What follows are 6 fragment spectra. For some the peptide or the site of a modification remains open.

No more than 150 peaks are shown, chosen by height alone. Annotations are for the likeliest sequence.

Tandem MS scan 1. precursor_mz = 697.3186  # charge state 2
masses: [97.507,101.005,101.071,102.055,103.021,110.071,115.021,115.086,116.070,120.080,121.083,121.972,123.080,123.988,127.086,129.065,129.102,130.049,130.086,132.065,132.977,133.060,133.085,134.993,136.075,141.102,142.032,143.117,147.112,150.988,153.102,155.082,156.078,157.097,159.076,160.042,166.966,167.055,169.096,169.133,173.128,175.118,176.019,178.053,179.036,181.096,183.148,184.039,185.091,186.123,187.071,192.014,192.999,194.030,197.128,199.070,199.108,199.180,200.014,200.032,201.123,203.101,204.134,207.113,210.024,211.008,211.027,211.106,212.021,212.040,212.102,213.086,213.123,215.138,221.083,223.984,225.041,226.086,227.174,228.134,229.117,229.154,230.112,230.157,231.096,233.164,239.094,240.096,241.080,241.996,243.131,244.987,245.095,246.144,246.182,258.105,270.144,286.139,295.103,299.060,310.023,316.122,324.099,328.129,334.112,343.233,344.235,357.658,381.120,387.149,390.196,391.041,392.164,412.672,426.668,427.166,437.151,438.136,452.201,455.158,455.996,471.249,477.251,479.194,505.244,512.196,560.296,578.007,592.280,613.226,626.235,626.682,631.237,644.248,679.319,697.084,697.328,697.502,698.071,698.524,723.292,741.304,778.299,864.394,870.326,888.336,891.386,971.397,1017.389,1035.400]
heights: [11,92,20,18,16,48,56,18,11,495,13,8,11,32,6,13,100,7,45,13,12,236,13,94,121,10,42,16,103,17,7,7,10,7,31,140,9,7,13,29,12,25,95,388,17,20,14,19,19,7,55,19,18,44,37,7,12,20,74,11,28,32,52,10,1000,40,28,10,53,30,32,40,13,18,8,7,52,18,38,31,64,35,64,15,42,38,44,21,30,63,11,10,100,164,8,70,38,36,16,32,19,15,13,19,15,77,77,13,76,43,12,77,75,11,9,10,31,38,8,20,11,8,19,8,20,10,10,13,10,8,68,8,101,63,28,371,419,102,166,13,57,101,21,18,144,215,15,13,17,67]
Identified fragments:
  120.08 imm F
  133.06 y1
  888.34 b8
  246.14 y2
  870.33 b8-H2O
  741.30 b7
  631.24 internal PSDSPM[+15.9949]
  392.16 internal PM[+15.9949]F
  258.11 b2
  626.24 b6-H2O
  1035.40 b9
  229.12 y2-NH3
  230.11 a2
  644.25 b6
  723.29 b7-H2O
  387.15 internal PSDS
  228.13 y2-H2O
  241.08 b2-NH3
  101.07 a1
  505.24 internal PM[+15.9949]FI
  102.06 imm E
  1017.39 b9-H2O
  121.08 imm F 13C
  479.19 internal SPM[+15.9949]F
Candidate: QEPSDSPM[+15.9949]FIIN (firm, 99%)
Modifications: oxidation on M8
Species: Homo sapiens
Order taken from the database: Q1-E2, P3-S6

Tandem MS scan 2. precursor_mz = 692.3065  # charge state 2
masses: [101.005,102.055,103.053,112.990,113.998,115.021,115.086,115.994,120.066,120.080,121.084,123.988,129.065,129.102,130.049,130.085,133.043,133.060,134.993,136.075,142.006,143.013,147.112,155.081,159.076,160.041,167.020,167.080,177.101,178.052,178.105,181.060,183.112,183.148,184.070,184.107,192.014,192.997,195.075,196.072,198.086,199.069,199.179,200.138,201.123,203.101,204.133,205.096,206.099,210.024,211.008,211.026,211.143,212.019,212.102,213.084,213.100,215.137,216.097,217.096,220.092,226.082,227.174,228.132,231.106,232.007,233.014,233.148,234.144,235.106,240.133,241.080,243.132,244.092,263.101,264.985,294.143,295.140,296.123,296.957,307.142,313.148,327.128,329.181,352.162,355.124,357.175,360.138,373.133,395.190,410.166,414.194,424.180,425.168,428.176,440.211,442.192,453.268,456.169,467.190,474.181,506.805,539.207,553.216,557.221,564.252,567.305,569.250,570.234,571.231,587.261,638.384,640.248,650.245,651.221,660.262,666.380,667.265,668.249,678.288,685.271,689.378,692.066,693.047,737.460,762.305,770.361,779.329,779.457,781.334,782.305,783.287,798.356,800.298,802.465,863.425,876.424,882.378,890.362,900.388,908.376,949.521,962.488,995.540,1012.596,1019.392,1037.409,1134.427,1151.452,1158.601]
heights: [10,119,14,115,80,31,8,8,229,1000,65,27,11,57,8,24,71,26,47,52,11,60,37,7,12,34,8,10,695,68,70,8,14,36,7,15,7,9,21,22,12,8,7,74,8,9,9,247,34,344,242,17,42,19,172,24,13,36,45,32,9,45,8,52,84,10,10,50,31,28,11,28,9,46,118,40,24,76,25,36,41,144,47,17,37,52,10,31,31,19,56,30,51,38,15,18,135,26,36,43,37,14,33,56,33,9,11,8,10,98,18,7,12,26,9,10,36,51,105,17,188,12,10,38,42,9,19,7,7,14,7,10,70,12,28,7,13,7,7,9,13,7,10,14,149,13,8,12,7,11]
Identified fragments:
  120.08 imm F
  177.10 a2
  205.10 b2
  120.07 y1
  685.27 internal PNTEEN
  313.15 internal PNT
  442.19 internal PNTE
  102.06 y1-H2O
  571.23 internal PNTEE
  295.14 internal PNT-H2O
  178.11 a2 13C
  121.08 imm F 13C
  410.17 internal FFD
  355.12 internal EEN-H2O
  233.15 y2
  327.13 internal DPN
  467.19 b4
  352.16 b3
  474.18 internal NTEE
  215.14 y2-H2O
  206.10 b2 13C
  373.13 internal EEN
  360.14 internal TEE
  587.26 y5-H2O
  329.18 y3-H2O
  678.29 b6
  428.18 internal DPNT
  908.38 b8
  1019.39 b9-H2O
  1134.43 b10-NH3
  357.18 internal ENL
  900.39 y8-NH3
  762.31 b7-NH3
  1037.41 b9
  1151.45 b10
  779.33 b7
  890.36 b8-H2O
Candidate: GFFDPNTEENLT (firm, 99%)
Modifications: none
Order taken from the database: G1-F2, P5-N6

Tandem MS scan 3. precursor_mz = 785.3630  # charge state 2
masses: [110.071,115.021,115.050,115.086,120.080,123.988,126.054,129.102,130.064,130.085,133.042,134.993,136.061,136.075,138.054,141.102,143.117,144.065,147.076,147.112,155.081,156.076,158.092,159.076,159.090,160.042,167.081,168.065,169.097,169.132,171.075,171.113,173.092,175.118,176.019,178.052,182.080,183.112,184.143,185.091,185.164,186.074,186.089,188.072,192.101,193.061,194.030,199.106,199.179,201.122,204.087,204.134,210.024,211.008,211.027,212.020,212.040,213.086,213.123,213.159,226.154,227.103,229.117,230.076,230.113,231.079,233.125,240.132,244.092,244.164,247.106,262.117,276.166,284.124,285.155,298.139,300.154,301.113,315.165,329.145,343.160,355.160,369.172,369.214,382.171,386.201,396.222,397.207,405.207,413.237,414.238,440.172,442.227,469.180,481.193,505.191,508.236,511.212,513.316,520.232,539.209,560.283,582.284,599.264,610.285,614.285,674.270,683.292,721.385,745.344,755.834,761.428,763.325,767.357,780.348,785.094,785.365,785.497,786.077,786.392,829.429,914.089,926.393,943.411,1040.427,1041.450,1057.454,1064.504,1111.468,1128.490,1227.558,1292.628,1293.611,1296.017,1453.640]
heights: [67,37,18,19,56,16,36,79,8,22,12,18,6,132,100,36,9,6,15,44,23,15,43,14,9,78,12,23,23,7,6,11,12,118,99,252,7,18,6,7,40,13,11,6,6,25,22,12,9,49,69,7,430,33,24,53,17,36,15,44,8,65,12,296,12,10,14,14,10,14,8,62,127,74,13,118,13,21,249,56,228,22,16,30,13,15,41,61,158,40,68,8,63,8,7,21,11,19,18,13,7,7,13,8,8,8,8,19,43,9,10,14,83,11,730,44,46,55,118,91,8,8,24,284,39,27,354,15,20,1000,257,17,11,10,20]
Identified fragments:
  1128.49 y9
  780.35 y6
  1057.45 y8
  230.08 b3
  943.41 y7
  1227.56 y10
  315.17 a4
  343.16 b4
  405.21 y3
  136.08 imm Y
  276.17 y2
  175.12 y1
  763.33 y6-NH3
  442.23 b5
  201.12 internal DL-CO
  213.16 internal LV
  158.09 y1-NH3
  185.16 internal LV-CO
  1040.43 y8-NH3
  926.39 y7-NH3
  505.19 internal PYDE
  1111.47 y9-NH3
  683.29 y5
  115.05 b2
  285.16 internal VAN
  520.23 y4
  229.12 internal DL
  171.11 internal VA
  231.08 b3 13C
  143.12 internal VA-CO
  610.29 b7-NH3
  614.29 y10^2
  539.21 internal YPYD
Candidate: GGDLVANYPYDETR (firm, 99%)
Modifications: none
Species: Homo sapiens
Order taken from the database: none

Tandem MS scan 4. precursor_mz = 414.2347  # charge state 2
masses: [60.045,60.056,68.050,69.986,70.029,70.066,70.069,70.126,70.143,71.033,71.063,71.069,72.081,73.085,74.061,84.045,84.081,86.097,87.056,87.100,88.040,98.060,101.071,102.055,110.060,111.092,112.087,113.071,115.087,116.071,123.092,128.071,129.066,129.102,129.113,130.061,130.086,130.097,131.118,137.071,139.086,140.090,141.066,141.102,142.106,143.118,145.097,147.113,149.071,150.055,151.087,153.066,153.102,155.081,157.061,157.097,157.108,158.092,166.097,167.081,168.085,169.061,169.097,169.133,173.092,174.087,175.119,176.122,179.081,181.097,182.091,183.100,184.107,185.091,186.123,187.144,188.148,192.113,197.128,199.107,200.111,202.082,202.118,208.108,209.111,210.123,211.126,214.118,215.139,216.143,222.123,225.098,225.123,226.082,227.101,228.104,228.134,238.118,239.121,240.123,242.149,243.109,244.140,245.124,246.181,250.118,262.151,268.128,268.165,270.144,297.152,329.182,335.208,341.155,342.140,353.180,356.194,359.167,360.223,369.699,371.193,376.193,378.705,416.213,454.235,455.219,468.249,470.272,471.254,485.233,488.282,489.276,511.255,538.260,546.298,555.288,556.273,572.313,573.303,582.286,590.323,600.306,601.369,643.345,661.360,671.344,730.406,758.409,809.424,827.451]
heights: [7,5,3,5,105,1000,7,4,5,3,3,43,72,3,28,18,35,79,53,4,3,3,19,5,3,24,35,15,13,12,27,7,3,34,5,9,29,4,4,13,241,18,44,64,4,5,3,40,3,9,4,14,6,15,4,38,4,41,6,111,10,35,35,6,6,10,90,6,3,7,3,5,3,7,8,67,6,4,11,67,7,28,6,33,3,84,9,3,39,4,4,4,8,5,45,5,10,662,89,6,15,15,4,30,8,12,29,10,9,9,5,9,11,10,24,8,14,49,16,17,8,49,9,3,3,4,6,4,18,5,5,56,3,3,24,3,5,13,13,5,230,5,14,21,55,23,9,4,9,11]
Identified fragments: no assignments
Candidate: unassigned

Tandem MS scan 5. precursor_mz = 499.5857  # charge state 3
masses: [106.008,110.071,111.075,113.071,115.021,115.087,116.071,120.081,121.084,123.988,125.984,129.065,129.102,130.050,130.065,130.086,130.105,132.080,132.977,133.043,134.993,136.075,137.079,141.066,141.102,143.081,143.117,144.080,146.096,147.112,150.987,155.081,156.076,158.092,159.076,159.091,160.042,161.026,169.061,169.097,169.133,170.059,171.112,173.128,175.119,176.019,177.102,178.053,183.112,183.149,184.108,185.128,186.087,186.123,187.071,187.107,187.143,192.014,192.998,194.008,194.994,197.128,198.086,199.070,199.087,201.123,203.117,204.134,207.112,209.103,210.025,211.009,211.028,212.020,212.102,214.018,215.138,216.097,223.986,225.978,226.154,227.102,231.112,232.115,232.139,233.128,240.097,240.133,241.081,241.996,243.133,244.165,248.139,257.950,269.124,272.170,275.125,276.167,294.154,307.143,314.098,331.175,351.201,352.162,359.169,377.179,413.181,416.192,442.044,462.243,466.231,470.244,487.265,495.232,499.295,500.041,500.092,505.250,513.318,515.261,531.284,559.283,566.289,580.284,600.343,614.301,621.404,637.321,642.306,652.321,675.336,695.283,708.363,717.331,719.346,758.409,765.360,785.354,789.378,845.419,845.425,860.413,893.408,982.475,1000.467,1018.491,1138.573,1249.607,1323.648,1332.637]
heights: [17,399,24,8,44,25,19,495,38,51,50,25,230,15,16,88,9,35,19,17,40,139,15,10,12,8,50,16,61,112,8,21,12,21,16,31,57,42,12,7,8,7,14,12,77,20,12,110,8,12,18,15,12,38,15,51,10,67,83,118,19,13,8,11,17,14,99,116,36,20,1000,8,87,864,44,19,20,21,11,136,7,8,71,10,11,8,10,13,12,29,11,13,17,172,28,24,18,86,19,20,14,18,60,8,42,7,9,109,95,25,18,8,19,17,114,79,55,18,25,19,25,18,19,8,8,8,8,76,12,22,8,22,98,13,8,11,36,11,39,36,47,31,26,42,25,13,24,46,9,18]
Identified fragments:
  120.08 imm F
  110.07 imm H
  129.10 y1-H2O
  204.13 y2
  147.11 y1
  416.19 b4
  203.12 a2
  708.36 y7
  130.09 y1-NH3
  231.11 b2
  146.10 a1
  351.20 y3
  187.11 y2-NH3
  845.43 y8
  1249.61 y12-NH3
  359.17 b3
  982.48 y9
  789.38 b7
  186.12 y2-H2O
  121.08 imm F 13C
  860.41 b8
  1000.47 b10-H2O
  1138.57 y11
  111.08 imm H 13C
  652.32 b6
  566.29 y5
  487.27 a5
  515.26 b5
  294.15 internal GVH
  331.18 a3
  466.23 b9^2
  240.13 y4^2
  1018.49 b10
  232.12 b2 13C
  1323.65 y13
Candidate: [+26.0157]-FGQGVHHAASQFGK (good, 85%)
Modifications: an acetaldehyde adduct on the N-terminus
Species: Homo sapiens
Order taken from the database: none

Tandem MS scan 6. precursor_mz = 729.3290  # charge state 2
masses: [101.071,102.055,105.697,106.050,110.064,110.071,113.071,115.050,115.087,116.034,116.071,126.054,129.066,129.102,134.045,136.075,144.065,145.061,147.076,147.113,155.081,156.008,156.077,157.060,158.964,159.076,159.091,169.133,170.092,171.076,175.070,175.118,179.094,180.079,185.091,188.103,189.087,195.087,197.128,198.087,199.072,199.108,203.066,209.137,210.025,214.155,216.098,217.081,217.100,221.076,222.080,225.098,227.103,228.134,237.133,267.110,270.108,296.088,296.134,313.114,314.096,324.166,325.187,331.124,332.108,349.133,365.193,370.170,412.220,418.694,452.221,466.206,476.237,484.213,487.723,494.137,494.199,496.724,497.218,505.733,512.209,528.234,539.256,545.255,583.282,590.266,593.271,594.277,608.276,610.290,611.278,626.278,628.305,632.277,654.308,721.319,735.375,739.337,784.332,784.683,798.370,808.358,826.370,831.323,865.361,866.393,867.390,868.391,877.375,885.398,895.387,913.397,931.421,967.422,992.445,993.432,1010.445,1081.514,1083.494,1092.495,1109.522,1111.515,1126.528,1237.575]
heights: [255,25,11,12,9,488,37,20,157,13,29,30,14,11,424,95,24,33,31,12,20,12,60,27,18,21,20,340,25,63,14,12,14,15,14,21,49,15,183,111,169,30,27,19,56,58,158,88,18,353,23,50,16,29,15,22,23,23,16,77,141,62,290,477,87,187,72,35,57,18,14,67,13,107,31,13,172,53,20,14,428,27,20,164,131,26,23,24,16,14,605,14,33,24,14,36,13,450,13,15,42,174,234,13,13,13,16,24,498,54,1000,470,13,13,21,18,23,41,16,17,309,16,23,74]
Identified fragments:
  895.39 b9-H2O
  611.28 b6
  110.07 imm H
  331.12 y3-H2O
  913.40 b9
  739.34 b7
  512.21 b5
  134.05 y1
  221.08 y2
  169.13 internal PV-CO
  1109.52 b11
  325.19 internal PVQ
  101.07 imm Q
  826.37 b8
  349.13 y3
  197.13 internal PV
  808.36 b8-H2O
  494.20 b5-H2O
  199.07 b2-H2O
  545.26 y5
  216.10 internal QS
  583.28 a6
  198.09 internal QS-H2O
  484.21 a5
  217.08 b2
  332.11 y3-NH3
  1237.58 b12
  365.19 internal HVQ
  324.17 internal SHV
  412.22 internal SPVQ
  885.40 a9
  496.72 b10-H2O^2
  225.10 internal SH
  189.09 a2
  798.37 a8
  721.32 b7-H2O
  370.17 b7^2
  147.08 internal SS-CO
  228.13 internal VQ
  157.06 internal SS-H2O
  203.07 y2-H2O
  528.23 y5-NH3
  1010.45 b10
  593.27 b6-H2O
  270.11 b3-H2O
  222.08 y2 13C
  188.10 internal QS-CO
  159.08 internal AS
  992.45 b10-H2O
  497.22 b10-NH3^2
  209.14 internal HV-CO
  217.10 internal QS 13C
  993.43 b10-NH3
  1092.50 b11-NH3
  296.13 internal ASH
  1083.49 y10
  237.13 internal HV
  452.22 internal SHVQ
  505.73 b10^2
  610.29 b12-H2O^2
  175.07 internal SS
  185.09 internal SP
  116.03 y1-H2O
Candidate: DTASHVQSSPVQSD (firm, 99%)
Modifications: none
Species: Homo sapiens
Order taken from the database: D1-T2, A3-S4

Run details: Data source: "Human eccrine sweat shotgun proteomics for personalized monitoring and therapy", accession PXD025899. Origin (species): Homo sapiens. The sample was digested using trypsin. The experiment used Q Exactive Plus as its mass spectrometer. Peaks come from MaxQuant's processed lists, in which most multiply charged fragments are given as 1+.